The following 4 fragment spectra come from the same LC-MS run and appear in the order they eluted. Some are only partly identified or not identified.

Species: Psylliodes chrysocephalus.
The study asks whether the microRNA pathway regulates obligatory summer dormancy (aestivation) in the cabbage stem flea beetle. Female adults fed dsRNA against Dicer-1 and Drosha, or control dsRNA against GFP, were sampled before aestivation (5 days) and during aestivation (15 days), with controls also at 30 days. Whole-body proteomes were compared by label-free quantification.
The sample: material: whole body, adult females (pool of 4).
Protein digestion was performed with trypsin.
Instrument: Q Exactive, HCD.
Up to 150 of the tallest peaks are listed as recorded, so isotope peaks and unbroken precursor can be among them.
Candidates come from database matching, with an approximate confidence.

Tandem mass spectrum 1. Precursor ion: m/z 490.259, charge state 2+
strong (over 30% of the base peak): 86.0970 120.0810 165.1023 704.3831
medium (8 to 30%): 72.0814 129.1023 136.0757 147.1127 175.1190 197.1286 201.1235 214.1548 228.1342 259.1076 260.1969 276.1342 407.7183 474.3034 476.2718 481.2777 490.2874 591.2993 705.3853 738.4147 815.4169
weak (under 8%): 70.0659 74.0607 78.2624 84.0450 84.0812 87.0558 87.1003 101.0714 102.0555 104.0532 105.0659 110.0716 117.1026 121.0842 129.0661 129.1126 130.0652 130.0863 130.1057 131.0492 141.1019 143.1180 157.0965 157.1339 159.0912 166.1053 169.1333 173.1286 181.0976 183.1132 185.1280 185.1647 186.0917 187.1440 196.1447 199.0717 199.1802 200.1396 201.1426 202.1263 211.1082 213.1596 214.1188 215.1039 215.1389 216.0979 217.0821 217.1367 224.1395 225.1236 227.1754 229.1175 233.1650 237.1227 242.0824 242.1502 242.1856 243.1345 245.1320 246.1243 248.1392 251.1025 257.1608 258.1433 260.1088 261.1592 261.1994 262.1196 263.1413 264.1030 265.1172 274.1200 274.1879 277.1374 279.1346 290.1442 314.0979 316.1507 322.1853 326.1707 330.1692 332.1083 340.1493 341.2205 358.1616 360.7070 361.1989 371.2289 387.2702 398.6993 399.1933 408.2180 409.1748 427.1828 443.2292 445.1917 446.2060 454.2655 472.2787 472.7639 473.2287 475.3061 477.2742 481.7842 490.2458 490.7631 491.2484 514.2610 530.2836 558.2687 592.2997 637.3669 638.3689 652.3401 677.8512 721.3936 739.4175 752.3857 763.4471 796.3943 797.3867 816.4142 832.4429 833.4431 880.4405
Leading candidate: FQIDSEIK, 0.95
Calculated monoisotopic mass: 978.5022 Da; Intensity explained: 55%; Organism: Psylliodes chrysocephalus; Neutral mass: 978.503 Da
Interpreted peaks: 120.0810 is F immonium; 86.0970 is L/I immonium; 704.3831 is y6; 276.1342 is b2; 201.1235 is internal-ID-CO; 260.1969 is y2; 147.1127 is y1; 129.1023 is y1-H2O; 259.1076 is b2-NH3; 591.2993 is y5; 815.4169 is y7-NH3; 705.3853 is y6 M+1; 476.2718 is y4; 214.1548 is internal-QI-CO; 407.7183 is y7-H2O++; 445.1917 is internal-IDSE; 215.1389 is internal-EI-CO; 84.0812 is K-NH3 immonium; 130.0863 is y1-NH3; 121.0842 is F immonium M+1; 229.1175 is internal-ID; 832.4429 is y7; 332.1083 is internal-DSE; 242.1502 is internal-QI; 225.1236 is internal-EI-H2O; 816.4142 is y7-NH3 M+1; 592.2997 is y5 M+1; 408.2180 is y7-H2O++ M+1; 101.0714 is Q immonium; 277.1374 is b2 M+1; 84.0450 is E-H2O immonium; 243.1345 is internal-EI; 248.1392 is a2; 87.1003 is L/I immonium M+1; 217.0821 is internal-SE; 199.0717 is internal-SE-H2O; 242.1856 is y2-H2O; 102.0555 is E immonium; 314.0979 is internal-DSE-H2O; 202.1263 is internal-ID-CO M+1; 261.1994 is y2 M+1; 260.1088 is b2-NH3 M+1; 833.4431 is y7 M+1; 316.1507 is internal-IDS; 477.2742 is y4 M+1; 371.2289 is y3-H2O

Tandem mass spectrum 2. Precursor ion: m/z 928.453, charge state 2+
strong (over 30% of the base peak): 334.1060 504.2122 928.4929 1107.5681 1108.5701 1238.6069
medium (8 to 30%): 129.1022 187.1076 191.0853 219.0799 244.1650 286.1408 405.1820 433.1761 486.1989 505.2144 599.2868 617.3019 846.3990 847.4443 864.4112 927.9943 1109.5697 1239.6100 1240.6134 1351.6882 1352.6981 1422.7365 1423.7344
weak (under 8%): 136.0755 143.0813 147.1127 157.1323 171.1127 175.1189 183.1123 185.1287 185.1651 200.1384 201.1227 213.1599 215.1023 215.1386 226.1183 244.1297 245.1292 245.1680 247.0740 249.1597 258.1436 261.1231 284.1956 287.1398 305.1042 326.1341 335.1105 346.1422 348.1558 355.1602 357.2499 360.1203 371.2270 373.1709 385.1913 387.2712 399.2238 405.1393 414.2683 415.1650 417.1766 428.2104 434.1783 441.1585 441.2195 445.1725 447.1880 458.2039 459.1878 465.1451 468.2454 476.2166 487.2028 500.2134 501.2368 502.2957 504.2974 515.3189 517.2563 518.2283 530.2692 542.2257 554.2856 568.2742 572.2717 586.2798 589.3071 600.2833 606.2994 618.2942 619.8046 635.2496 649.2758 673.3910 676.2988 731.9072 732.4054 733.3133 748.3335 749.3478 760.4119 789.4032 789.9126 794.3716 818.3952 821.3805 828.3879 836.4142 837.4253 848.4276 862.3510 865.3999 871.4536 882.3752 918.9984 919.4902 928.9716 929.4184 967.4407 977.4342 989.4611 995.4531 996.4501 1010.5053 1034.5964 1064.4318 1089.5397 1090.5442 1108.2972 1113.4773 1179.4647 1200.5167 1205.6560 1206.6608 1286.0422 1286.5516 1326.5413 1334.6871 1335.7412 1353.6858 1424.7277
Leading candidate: no reliable match
Neutral mass: 1854.891 Da

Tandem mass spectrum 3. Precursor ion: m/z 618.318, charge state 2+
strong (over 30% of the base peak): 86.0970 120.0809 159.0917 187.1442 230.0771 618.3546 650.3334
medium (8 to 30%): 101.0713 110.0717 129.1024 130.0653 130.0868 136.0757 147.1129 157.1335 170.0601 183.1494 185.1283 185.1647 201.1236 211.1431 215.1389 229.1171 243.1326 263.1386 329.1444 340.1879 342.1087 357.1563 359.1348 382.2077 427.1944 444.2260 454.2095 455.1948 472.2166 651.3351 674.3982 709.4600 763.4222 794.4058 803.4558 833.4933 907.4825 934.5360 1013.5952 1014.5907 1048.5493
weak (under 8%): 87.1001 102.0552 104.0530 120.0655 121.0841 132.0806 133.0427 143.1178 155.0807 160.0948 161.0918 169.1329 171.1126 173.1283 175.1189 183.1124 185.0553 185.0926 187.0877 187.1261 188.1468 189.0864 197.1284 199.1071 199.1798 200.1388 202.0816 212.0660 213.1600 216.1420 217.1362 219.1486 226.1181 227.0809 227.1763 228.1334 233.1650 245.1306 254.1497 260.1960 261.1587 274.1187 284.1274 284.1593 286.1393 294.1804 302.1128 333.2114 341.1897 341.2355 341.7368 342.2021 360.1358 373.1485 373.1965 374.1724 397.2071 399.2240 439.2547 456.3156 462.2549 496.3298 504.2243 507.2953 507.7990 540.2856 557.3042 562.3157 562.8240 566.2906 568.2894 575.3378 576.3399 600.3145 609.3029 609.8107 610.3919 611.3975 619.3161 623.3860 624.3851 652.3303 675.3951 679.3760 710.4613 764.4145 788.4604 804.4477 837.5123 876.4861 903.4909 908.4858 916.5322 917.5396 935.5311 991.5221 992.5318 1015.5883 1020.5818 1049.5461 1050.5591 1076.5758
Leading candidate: WGDLIPVC[Carbamidomethyl]FK picked at isotope +1, 0.90
Calculated monoisotopic mass: 1233.6216 Da; Intensity explained: 37%; Neutral mass: 1234.621 Da (M+1 peak)
Interpreted peaks: 86.0970 is L/I immonium; 650.3334 is y5; 159.0917 is W immonium; 120.0809 is F immonium; 129.1024 is y1-H2O; 359.1348 is b3; 147.1129 is y1; 651.3351 is y5 M+1; 454.2095 is y3; 763.4222 is y6; 472.2166 is b4; 444.2260 is a4; 357.1563 is internal-PVC[Carbamidomethyl]; 130.0868 is y1-NH3; 1048.5493 is y9; 382.2077 is y6++; 286.1393 is internal-GDL; 294.1804 is y2; 87.1001 is L/I immonium M+1; 609.3029 is p-NH3++; 1049.5461 is y9 M+1; 991.5221 is y8; 342.2021 is internal-DLI; 439.2547 is internal-DLIP; 876.4861 is y7; 504.2243 is internal-PVC[Carbamidomethyl]F; 121.0841 is F immonium M+1; 133.0427 is C(cam) immonium; 160.0948 is W immonium M+1; 399.2240 is internal-GDLI; 360.1358 is b3 M+1; 992.5318 is y8 M+1

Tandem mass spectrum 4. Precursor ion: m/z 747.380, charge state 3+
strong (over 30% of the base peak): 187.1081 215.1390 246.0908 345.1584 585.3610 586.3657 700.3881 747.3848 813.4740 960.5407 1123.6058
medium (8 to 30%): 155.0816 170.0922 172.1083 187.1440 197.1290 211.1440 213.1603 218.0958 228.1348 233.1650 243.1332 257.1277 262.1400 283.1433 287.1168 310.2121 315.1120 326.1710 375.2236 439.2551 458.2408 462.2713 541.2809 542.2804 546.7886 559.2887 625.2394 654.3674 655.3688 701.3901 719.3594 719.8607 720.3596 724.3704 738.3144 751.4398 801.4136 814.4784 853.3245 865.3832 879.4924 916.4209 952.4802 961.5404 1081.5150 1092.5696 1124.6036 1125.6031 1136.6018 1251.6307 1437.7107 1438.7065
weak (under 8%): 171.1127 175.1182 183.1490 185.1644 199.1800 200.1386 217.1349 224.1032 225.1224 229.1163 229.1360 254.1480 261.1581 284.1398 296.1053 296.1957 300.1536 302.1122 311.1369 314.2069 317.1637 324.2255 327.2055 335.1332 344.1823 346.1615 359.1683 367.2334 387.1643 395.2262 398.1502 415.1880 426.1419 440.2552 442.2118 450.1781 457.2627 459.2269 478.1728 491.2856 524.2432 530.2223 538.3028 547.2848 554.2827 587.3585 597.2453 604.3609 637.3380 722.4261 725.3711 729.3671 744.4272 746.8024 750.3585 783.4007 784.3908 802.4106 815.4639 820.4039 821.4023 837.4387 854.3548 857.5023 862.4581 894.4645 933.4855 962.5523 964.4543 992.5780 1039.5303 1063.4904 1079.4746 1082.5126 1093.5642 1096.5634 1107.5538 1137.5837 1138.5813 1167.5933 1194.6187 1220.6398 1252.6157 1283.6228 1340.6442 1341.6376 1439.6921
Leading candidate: unknown
Neutral mass: 2239.118 Da